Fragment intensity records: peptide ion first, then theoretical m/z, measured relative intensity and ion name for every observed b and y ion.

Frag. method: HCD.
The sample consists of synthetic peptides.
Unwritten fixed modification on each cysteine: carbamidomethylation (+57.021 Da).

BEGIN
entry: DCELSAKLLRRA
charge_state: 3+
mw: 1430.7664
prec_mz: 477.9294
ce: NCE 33
# Mass intensity annotation
578.862 100 y10++
514.340 69 y9++
457.798 43 y8++
276.065 16 b2
515.341 7 y4
405.107 6 b3
414.282 6 y7++
658.877 5 y11++
378.764 2 y6++
END

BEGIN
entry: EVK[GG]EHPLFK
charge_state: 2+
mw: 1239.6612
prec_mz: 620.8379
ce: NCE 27
# Mass intensity annotation
504.318 100 y4
506.782 86 y7++
770.420 52 y6
1012.557 51 y7
147.113 47 y1
641.377 46 y5
294.181 41 y2
737.358 27 b5
1094.563 27 b8
471.256 25 b3
556.317 20 y8++
947.495 15 b7
END

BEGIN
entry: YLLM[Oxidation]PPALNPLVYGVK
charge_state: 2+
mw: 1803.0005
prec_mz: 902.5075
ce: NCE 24
# Mass intensity annotation
1267.741 100 y12
537.274 54 b4
634.374 50 y12++
390.239 24 b3
707.892 23 y13++
277.155 11 b2
1170.688 10 y11
764.434 8 y14++
466.266 4 y4
775.471 4 y7
889.514 4 y8
1414.776 4 y13
585.848 3 y11++
303.203 2 y3
1002.598 2 y9
915.501 1 b8
1029.544 1 b9
1338.749 1 b12
END

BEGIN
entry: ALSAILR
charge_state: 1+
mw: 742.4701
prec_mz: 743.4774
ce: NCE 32
# Mass intensity annotation
175.119 100 y1
343.198 74 b4
456.282 51 b5
272.160 38 b3
185.128 15 b2
288.203 13 y2
472.324 11 y4
END

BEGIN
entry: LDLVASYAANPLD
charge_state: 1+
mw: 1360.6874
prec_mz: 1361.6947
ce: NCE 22
# Mass intensity annotation
1018.520 100 b10
904.477 40 b9
833.440 28 b8
762.403 15 b7
850.394 13 y8
1228.657 12 b12
763.362 11 y7
344.182 10 y3
458.225 10 y4
921.431 9 y9
600.299 8 y6
1115.573 7 b11
512.308 6 b5
599.340 4 b6
529.262 2 y5
342.202 1 b3
1020.500 1 y10
END

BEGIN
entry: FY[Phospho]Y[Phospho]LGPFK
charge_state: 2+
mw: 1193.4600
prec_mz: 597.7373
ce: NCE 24
# Mass intensity annotation
634.135 100 b3
804.369 98 y6
448.255 79 y4
1047.399 77 y7
391.105 70 b2
391.234 46 y3
1048.362 45 b7
147.113 42 y1
561.340 32 y5
747.219 26 b4
804.241 24 b5
294.181 6 y2
524.203 6 y7++
901.293 5 b6
END

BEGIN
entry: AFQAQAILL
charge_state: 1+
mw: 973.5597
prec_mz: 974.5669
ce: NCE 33
# Mass intensity annotation
347.171 100 b3
617.304 71 b6
418.208 69 b4
546.267 29 b5
219.113 28 b2
730.388 14 b7
245.186 5 y2
843.472 1 b8
END